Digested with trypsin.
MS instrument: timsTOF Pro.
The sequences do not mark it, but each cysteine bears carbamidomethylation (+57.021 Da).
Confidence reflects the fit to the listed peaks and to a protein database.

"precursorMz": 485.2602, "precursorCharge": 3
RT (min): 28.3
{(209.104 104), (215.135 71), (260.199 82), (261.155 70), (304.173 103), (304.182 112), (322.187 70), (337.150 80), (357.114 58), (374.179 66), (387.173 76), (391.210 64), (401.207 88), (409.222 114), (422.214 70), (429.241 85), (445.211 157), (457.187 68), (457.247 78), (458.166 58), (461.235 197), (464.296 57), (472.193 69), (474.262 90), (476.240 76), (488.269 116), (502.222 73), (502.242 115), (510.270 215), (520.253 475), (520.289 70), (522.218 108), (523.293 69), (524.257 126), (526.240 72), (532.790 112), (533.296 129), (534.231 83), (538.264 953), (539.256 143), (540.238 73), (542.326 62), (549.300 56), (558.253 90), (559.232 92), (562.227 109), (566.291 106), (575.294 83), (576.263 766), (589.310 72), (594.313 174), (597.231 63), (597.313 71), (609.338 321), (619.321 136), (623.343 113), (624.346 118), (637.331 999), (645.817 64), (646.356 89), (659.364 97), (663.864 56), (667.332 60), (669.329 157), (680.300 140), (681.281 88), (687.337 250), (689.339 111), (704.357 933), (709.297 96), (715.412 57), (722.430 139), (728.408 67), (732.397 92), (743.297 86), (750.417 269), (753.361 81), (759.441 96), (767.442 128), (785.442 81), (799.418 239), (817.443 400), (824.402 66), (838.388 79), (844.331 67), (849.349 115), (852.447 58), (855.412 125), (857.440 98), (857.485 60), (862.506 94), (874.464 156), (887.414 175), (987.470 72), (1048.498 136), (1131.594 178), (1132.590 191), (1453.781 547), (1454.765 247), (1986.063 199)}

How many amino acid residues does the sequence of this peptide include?
Residue count: 13.

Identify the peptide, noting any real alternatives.
HAISEVIKDAENK
How sure: high, 99%

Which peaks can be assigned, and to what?
y2 at 261.16; y4 at 461.24; y5 at 576.26; y6 at 704.36; y7 at 817.44; y10 at 1132.59; y11 2+ at 623.34; b2 at 209.10; b3 at 322.19; b4 at 409.22; b5 at 538.26; b6 at 637.33; b7 at 750.42; b10 2+ at 532.79; b11 2+ at 597.31; y5-H2O at 558.25; y5-NH3 at 559.23; y6-NH3 at 687.34; b3-H2O at 304.17; b4-H2O at 391.21; b5-H2O at 520.25; b6-H2O at 619.32; b7-H2O at 732.40; b9-H2O 2+ at 488.27; b12-NH3 2+ at 645.82; a5 at 510.27; a6 at 609.34; internal-AISE at 401.21; b10 2+ isotope at 533.30

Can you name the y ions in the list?
y2, y4, y5, y6, y7, y10 and y11.

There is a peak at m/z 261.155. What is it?
For m/z 261.155, the assignment is y2: the last 2 residues (NK), charge 1+.

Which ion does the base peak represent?
Ion b6 is the peak at m/z 637.331: the first 6 residues (HAISEV), charge 1+.